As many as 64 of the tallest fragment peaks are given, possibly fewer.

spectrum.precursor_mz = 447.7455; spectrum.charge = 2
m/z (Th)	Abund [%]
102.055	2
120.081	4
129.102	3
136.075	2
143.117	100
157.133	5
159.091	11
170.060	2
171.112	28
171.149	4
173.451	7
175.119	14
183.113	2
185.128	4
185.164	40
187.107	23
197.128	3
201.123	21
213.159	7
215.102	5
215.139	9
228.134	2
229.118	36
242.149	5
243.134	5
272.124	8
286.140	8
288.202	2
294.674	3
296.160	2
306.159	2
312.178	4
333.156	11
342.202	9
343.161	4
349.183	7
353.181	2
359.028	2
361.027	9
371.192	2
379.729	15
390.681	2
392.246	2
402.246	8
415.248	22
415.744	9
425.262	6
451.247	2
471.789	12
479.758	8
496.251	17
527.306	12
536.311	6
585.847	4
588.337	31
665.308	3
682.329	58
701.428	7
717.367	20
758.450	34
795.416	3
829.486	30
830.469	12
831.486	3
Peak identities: 682.329 -> y5; 185.164 -> a2; 496.251 -> y4; 175.119 -> y1; 159.091 -> Imm-W; 333.156 -> y5-17^2; 213.159 -> b2; 349.183 -> y3; 120.081 -> Imm-F; 795.416 -> y6; 665.308 -> y5-17
Sequence: VIWFSSR
ID confidence: confident, 99%
Mods: none
Molecular formula: C43H63N11O10
Theoretical neutral mass: 893.4759 Da
Explained intensity: 23%
Cleavages seen: 5 of 6
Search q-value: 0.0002

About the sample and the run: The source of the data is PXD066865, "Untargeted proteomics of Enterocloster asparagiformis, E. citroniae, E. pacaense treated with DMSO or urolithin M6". Sample details: material: cell lysate; treatment: vehicle (DMSO); time: 4 h. The digesting enzyme was trypsin. Spectra from Orbitrap Fusion.